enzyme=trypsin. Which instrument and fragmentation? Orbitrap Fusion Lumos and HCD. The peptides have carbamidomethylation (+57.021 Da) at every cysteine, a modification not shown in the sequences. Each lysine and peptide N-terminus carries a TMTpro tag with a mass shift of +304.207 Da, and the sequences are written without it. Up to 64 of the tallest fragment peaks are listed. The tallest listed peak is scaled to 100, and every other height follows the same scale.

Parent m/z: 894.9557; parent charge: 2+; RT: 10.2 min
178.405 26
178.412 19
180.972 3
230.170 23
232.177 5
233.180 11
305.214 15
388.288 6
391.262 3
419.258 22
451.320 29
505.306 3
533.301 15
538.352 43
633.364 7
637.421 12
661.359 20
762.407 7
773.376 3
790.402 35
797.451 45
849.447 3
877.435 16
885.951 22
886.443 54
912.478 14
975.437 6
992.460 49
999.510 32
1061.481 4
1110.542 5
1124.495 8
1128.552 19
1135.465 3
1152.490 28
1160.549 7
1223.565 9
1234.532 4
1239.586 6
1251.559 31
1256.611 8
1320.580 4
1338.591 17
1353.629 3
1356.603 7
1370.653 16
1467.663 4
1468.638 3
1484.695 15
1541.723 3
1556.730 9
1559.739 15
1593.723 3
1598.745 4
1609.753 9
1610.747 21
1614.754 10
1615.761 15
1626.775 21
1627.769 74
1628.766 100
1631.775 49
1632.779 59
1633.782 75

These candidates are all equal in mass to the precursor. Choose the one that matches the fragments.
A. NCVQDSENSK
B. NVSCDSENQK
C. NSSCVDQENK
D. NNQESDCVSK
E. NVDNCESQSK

D.

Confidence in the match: 99%
Explained peaks:
mz,ion
305.214,tag ion
391.262,a1
419.258,b1
451.320,y1
505.306,a2
533.301,b2
538.352,y2
633.364,a3
637.421,y3
661.359,b3
762.407,a4
773.376,b4-NH3
790.402,b4
797.451,y4
877.435,b5
885.951,precursor-H2O^2
886.443,precursor-NH3^2
912.478,y5
975.437,b6-NH3
992.460,b6
999.510,y6
1110.542,y7-H2O
1124.495,a7
1128.552,y7
1135.465,b7-NH3
1152.490,b7
1223.565,a8
1234.532,b8-NH3
1239.586,y8-NH3
1251.559,b8
1256.611,y8
1320.580,b9-H2O
1338.591,b9
1353.629,y9-NH3
1370.653,y9